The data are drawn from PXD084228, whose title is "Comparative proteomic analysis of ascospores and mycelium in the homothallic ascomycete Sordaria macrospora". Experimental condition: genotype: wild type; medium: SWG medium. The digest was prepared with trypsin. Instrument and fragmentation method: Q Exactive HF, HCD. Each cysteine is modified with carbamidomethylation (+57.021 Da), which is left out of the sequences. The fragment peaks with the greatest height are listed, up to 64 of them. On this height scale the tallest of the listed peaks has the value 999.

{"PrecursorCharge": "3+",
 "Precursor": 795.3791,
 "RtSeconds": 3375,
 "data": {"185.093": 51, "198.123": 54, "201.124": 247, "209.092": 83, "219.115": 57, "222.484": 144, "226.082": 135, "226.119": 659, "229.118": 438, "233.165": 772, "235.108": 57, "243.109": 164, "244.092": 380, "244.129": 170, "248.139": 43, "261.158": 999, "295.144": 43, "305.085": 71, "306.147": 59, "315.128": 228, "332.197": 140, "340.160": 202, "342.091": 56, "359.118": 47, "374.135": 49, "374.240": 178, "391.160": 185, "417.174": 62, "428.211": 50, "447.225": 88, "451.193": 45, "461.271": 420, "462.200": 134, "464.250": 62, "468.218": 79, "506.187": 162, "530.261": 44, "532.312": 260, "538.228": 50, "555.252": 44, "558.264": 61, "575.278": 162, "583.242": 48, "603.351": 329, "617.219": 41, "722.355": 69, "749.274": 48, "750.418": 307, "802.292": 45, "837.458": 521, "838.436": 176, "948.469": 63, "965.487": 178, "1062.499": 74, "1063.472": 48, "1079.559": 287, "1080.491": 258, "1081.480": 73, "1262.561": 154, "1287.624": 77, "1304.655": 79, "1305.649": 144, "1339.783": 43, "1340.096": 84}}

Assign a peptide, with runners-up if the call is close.
FLADQFDQDPQNQSFAASLNK 99%

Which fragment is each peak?
261.158 is b2, 233.165 is a2, 226.119 is PQ internal, 837.458 is y8, 461.271 is y4, 244.092 is DQ internal, 603.351 is y6, 750.418 is y7, 1079.559 is y10, 532.312 is y5, 201.124 is SL internal, 315.128 is ADQ internal, 340.160 is PQN internal, 391.160 is DQF internal, 965.487 is y9, 374.240 is y3, 244.129 is y2-NH3, 243.109 is QN internal, 506.187 is DQFD internal, 575.278 is b5, 332.197 is b3, 462.200 is ADQF internal, 447.225 is b4, 1304.655 is y12, 1287.624 is y12-NH3, 1062.499 is y19(2+), 722.355 is b6, 948.469 is y9-NH3, 558.264 is b5-NH3, 306.147 is SFA internal, 235.108 is SF internal, 219.115 is FA internal, 198.123 is PQ-CO internal, 359.118 is DQD internal, 555.252 is PQNQS internal

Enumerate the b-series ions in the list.
b2, b3, b4, b5 and b6.